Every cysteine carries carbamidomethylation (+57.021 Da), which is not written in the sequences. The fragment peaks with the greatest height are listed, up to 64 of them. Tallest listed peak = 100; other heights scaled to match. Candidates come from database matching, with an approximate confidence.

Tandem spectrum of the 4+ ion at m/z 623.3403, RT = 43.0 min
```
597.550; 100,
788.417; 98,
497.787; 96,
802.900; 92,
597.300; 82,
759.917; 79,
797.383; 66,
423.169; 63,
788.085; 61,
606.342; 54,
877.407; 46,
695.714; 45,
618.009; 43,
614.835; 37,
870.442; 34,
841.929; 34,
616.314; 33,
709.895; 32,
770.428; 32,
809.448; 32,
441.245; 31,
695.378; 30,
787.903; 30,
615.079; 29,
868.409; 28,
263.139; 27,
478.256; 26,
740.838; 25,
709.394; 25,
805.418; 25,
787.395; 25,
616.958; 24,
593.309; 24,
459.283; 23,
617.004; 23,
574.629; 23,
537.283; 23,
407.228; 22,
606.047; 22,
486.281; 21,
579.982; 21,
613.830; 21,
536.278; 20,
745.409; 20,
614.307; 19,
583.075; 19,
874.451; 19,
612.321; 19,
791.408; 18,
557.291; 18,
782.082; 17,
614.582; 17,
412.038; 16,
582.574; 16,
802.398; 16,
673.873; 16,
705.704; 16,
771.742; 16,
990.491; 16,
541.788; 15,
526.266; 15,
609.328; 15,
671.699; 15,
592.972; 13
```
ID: KQVMEEKVTATNVDIARVAPKY (very high)
PTMs: none; Molecular formula: C109H184N30O34S; Precursor error: +0.4 ppm; Cleavages seen: 11 of 21; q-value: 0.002; Organism: Chlamydomonas reinhardtii; Measured neutral mass: 2489.332 Da
Assignments:
```
597.550; 100 (n/a),
788.417; 98 (y21+++ 13C),
497.787; 96 (n/a),
802.900; 92 (n/a),
597.300; 82 (n/a),
759.917; 79 (y14++),
797.383; 66 (n/a),
423.169; 63 (n/a),
788.085; 61 (y21+++),
606.342; 54 (n/a),
877.407; 46 (n/a),
695.714; 45 (b19+++ 13C),
618.009; 43 (n/a),
614.835; 37 (y11-NH3++),
870.442; 34 (b16-H2O++),
841.929; 34 (n/a),
616.314; 33 (b5),
709.895; 32 (y13++ 13C),
770.428; 32 (b21+++),
809.448; 32 (y15++),
441.245; 31 (n/a),
695.378; 30 (b19+++),
787.903; 30 (b14++ 13C),
615.079; 29 (n/a),
868.409; 28 (n/a),
263.139; 27 (n/a),
478.256; 26 (b8-NH3++),
740.838; 25 (n/a),
709.394; 25 (y13++),
805.418; 25 (n/a),
787.395; 25 (b14++),
616.958; 24 (n/a),
593.309; 24 (n/a),
459.283; 23 (y8++),
617.004; 23 (n/a),
574.629; 23 (n/a),
537.283; 23 (b9++),
407.228; 22 (y3),
606.047; 22 (n/a),
486.281; 21 (n/a),
579.982; 21 (n/a),
613.830; 21 (n/a),
536.278; 20 (n/a),
745.409; 20 (y20+++),
614.307; 19 (n/a),
583.075; 19 (n/a),
874.451; 19 (n/a),
612.321; 19 (n/a),
791.408; 18 (n/a),
557.291; 18 (n/a),
782.082; 17 (n/a),
614.582; 17 (n/a),
412.038; 16 (n/a),
582.574; 16 (n/a),
802.398; 16 (n/a),
673.873; 16 (y12++),
705.704; 16 (n/a),
771.742; 16 (n/a),
990.491; 16 (n/a),
541.788; 15 (n/a),
526.266; 15 (n/a),
609.328; 15 (n/a),
671.699; 15 (b18+++),
592.972; 13 (n/a)
```

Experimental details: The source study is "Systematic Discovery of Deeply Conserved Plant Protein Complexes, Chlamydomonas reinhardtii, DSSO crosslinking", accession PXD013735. Sample from Chlamydomonas reinhardtii. Recorded for this sample: run type: fraction series; strain: UTEX 90; material: whole-cell native extract; treatment: DSSO crosslinking (0.5 mM, 1 hour); extract: size exclusion chromatography fraction of native extract; fraction: SEC fraction 16. Digested with chymotrypsin. How were the spectra acquired? On Orbitrap Fusion Lumos, using CID.